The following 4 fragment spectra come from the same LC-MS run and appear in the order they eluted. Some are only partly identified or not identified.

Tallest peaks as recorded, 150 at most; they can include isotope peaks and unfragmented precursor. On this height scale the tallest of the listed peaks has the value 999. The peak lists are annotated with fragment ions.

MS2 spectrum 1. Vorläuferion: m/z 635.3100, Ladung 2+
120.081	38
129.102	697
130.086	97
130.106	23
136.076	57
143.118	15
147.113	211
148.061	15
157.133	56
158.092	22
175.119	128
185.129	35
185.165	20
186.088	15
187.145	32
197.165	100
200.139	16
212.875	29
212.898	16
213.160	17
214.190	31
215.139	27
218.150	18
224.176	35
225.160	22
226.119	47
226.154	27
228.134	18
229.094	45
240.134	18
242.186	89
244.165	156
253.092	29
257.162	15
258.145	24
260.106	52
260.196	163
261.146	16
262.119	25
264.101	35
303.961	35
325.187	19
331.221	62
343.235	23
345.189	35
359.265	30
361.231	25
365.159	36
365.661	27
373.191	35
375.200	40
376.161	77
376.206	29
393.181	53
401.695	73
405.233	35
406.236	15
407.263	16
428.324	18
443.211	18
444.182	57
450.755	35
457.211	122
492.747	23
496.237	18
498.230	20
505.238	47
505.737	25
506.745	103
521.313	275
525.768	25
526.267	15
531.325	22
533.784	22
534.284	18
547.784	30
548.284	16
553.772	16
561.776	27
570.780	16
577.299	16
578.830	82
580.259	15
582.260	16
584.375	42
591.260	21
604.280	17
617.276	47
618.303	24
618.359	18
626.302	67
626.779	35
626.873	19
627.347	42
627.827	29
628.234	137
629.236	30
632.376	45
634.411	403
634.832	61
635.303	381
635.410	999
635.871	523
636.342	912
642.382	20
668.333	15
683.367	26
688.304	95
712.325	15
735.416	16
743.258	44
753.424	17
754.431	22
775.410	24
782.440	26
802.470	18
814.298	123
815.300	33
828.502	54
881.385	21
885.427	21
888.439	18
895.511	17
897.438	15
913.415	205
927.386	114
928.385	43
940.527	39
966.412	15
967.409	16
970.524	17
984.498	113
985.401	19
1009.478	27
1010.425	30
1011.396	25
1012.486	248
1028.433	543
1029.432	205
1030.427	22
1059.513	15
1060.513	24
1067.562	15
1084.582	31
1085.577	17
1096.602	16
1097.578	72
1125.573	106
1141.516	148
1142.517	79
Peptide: no peptide assigned

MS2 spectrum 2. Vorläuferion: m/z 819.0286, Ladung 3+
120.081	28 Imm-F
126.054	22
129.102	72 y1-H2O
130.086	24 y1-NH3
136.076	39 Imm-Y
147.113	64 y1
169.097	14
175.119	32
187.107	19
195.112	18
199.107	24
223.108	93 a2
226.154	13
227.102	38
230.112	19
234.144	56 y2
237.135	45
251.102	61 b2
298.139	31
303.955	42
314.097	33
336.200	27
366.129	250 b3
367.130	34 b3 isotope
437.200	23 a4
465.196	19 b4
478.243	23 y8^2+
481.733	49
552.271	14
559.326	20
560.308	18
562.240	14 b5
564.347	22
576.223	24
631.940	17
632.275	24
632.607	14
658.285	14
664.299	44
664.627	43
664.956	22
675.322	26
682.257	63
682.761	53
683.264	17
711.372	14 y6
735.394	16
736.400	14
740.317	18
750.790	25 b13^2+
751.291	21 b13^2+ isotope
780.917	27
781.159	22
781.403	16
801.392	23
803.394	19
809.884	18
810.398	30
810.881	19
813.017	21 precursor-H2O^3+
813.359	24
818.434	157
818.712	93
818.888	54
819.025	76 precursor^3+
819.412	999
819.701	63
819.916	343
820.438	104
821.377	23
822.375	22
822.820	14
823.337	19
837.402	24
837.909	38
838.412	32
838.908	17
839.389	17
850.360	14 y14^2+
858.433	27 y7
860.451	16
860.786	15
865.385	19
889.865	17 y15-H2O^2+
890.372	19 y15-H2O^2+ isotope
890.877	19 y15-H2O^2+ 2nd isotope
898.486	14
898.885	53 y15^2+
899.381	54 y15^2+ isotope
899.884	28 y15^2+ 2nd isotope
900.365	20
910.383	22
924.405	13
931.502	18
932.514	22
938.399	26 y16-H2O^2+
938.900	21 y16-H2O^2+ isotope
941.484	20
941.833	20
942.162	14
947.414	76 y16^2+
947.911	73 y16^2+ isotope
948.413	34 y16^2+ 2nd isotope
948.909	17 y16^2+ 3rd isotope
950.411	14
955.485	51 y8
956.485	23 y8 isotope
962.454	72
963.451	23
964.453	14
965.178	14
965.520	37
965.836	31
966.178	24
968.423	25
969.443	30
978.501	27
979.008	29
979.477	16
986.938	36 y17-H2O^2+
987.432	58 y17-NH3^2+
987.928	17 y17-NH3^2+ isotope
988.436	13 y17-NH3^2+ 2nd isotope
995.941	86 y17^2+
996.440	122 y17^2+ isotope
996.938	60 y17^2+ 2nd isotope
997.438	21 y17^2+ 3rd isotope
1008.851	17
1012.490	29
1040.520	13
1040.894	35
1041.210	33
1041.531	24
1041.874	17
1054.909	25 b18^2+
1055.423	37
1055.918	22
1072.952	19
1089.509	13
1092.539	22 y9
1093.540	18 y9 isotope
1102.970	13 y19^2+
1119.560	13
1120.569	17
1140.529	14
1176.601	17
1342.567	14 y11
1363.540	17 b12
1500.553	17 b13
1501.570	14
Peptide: SYDVPPPPMEPDHPFYSNISK plus a calcium ion in place of two protons (+37.947 Da), site not determined
Estimated probability: 0.90

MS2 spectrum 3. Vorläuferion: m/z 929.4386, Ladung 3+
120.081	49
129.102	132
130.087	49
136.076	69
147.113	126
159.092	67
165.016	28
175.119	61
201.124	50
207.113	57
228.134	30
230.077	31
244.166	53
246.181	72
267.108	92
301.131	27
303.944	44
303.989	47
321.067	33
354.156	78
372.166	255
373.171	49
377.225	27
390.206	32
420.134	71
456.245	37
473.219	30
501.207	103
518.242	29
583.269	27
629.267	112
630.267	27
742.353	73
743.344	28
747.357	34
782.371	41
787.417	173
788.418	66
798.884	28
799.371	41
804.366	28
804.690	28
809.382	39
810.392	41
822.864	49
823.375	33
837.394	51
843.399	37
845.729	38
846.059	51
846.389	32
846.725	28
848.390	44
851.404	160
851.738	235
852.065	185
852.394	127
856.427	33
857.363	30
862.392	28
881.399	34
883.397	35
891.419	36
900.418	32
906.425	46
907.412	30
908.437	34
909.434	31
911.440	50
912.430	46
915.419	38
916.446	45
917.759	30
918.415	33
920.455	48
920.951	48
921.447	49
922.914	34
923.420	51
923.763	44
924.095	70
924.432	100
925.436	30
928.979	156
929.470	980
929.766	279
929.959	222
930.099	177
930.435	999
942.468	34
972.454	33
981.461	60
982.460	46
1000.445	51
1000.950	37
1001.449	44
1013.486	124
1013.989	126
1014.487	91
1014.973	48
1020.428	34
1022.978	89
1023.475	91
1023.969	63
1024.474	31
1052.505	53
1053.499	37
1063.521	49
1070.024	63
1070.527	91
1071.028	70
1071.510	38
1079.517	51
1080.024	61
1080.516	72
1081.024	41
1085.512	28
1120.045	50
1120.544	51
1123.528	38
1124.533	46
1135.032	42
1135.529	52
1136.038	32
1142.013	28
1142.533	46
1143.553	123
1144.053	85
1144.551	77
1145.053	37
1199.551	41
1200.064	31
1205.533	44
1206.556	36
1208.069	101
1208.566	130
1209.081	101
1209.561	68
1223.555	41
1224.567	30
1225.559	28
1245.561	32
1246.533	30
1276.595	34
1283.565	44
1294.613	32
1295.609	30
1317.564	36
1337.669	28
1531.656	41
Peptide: not identified

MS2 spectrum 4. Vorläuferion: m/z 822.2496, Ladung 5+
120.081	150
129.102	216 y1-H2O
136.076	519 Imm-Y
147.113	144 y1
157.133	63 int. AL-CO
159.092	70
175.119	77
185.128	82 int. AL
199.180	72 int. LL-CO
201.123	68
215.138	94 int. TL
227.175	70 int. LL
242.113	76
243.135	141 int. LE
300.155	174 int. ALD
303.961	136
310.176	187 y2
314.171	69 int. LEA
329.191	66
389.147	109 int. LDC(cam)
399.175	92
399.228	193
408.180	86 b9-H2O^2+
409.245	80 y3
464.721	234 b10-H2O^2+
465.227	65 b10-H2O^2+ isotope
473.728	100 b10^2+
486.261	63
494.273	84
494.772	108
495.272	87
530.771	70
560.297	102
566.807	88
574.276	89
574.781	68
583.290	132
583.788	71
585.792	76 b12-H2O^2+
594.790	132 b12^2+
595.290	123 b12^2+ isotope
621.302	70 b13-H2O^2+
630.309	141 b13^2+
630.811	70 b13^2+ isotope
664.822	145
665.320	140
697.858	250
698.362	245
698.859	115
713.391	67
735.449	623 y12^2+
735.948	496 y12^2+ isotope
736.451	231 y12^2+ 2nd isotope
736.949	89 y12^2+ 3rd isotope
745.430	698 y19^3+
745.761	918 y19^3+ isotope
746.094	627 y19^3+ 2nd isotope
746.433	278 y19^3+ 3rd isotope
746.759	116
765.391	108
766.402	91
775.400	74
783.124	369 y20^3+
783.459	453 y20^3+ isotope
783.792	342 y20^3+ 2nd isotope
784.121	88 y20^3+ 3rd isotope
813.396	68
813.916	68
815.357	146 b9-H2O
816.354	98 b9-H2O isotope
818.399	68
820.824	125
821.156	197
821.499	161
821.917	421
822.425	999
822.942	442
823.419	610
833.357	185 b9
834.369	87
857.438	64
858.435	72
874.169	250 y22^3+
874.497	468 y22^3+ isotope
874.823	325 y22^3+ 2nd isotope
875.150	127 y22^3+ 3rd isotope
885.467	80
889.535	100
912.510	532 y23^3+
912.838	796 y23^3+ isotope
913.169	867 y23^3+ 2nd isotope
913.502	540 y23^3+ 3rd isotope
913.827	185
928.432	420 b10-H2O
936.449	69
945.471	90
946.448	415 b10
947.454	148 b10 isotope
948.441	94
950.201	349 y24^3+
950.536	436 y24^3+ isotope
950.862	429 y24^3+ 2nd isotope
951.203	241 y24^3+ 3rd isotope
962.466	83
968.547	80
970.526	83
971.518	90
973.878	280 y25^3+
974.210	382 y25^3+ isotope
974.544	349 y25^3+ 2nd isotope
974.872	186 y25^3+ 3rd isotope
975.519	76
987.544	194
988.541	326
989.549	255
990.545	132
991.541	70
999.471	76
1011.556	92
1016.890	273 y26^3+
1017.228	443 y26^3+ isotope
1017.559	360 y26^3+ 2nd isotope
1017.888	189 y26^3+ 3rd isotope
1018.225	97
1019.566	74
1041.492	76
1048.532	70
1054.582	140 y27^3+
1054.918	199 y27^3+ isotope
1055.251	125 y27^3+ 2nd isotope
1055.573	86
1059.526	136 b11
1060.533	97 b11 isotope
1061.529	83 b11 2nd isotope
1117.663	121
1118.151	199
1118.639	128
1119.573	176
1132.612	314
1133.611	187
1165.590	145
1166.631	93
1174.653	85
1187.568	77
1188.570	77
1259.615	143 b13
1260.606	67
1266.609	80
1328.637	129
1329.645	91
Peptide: KDGN(deam)ASGTTLLEALDC(cam)ILPPTRPTDKPLRLPLQDVYK
Estimated probability: 0.80

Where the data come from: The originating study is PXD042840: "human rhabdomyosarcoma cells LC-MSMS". The sample material stems from Homo sapiens. Recorded for this sample: strain: RD cell line; EV-A71 strain H; material: cells; medium: DMEM with 2% FBS; treatment: EV-A71 infection + vehicle (PBS); dose: MOI 0.01; time: 24 h. Digestion of the proteins employed trypsin. Instrument used: Q Exactive HF. Fragmentation used: HCD.